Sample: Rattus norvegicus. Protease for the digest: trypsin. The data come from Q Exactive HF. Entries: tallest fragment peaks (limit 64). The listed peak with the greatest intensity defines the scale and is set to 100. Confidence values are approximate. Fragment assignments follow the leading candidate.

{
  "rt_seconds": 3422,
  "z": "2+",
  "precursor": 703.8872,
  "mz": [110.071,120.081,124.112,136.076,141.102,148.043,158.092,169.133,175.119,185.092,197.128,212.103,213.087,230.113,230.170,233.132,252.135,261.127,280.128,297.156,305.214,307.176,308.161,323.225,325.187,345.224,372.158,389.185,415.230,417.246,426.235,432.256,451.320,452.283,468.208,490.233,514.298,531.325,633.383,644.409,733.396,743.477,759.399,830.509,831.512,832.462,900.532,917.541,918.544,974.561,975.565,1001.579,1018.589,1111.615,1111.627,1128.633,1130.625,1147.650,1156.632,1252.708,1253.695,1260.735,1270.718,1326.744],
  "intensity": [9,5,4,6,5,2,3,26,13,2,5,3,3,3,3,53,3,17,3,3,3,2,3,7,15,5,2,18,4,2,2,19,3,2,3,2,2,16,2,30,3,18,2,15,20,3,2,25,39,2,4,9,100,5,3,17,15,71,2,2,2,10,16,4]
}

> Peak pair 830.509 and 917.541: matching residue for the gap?
Observed 87.032, residue mass 87.032, matched to serine (S).

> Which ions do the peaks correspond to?
y1 +R (175.12); y3 +GL (345.22); y4 +S (432.26); y5 +V (531.33); y6 +L (644.41); y7 +V (743.48); y8 +S (830.51); y9 +S (917.54); y10 +T (1018.59); b2 +M(+15.99)L (261.13); b3 +Q (389.19); b4 +T (490.23); y1-NH3 (158.09); y4-NH3 (415.23); y5-NH3 (514.30); y11-H2O (1128.63); b2-CH4SO (197.13); b3-CH4SO (325.19); b3-NH3 (372.16); b4-CH4SO (426.24); a2 (233.13); int(QT-H2O) (212.10); int(QT) (230.11)

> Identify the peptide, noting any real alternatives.
- M(+15.99)LQTSSVLVSGLR | 0.99

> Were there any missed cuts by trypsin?
Missed sites: 0.

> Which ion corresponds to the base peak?
m/z 1018.589 is y10: the last 10 residues (TSSVLVSGLR), charge 1+.

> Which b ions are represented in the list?
b2, b3 and b4.